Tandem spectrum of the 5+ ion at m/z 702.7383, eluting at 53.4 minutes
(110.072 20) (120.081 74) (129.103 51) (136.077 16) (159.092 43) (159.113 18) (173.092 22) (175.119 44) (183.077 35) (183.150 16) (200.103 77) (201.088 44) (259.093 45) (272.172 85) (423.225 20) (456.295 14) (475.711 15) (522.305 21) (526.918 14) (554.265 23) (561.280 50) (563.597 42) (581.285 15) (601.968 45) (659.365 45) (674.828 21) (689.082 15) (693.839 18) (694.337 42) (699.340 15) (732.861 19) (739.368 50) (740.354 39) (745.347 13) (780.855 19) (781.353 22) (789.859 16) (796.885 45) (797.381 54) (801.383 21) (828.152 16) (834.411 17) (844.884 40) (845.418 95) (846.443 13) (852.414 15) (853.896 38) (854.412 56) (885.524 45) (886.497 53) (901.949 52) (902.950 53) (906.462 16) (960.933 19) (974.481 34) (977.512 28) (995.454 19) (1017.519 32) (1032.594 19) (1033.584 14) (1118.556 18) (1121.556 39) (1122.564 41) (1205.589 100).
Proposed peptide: EAAELKDPTDHYHAQPLEDNLFEWHFTVR with an M+1 precursor
Reliability: 0.90
Modifications: none; Elemental formula: C159H226N42O49; Explained intensity: 47%; From protein: Ubiquitin-conjugating enzyme E2 J1 (UBE2J1, Q9Y385); Residues: 18-46; Organism: Homo sapiens; Observed mass: 3508.655 Da (M+1 peak)
Interpreted peaks:
mz,ion
110.07,immonium H
120.08,immonium F
136.08,immonium Y
159.09,immonium W
173.09,a2
175.12,y1
183.08,b2-H2O
200.10,int. AQ
201.09,b2
423.23,y6(2+)
522.31,y4
526.92,b14(3+)
561.28,y8(2+)
659.37,y5
739.37,b7-H2O
740.35,b7-NH3
745.35,b13-H2O(2+)
780.86,b14-H2O(2+)
781.35,b14-NH3(2+)
789.86,b14(2+)
796.89,y12(2+)
797.38,y12(2+) iso1
844.88,b15-H2O(2+)
853.90,b15(2+)
901.95,y14(2+)
974.48,y7
1121.56,y8
1122.56,y8 iso1

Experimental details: Sample: Homo sapiens. Enzyme used for proteolysis: trypsin. Ion dissociation was performed by HCD.